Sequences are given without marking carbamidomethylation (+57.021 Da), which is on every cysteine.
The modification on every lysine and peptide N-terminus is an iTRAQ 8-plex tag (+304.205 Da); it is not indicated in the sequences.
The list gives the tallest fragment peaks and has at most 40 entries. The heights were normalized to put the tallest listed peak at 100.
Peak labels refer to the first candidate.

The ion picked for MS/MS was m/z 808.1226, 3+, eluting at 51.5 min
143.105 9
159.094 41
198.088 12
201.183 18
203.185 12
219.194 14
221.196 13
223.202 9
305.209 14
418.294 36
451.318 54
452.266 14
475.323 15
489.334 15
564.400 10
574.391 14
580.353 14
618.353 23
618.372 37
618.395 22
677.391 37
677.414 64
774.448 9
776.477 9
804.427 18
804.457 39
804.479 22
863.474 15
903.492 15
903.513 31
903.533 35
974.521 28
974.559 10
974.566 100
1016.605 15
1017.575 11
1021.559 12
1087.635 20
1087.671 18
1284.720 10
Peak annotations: 451.318 y1+, 580.353 y2+, 677.414 y3+, 1021.559 y6+, 418.294 b1+, 489.334 b2+, 618.372 b3+, 804.457 b4+, 903.533 b5+, 974.559 b6+, 1087.635 b7+, 1284.720 b9-H2O+, 159.094 immonium W, 305.209 tag ion
Peptide: LAEWVAIQSVSAWPEK
Assignment confidence: 99%
PTMs: only the fixed ones; Molecular formula: C99[13C]14H176N26[15N]2O30; Theoretical neutral mass: 2421.3518 Da; Error: -2.4 ppm; Intensity explained: 44%; Bond coverage: 11 of 15; Protein match: Cytosolic non-specific dipeptidase (CNDP2, A0ABI7X4T6); Organism: Felis catus

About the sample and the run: This sample is of Felis catus origin. Sample details: time: 7 days post-infection. The digestion used trypsin. Acquired on TripleTOF 5600.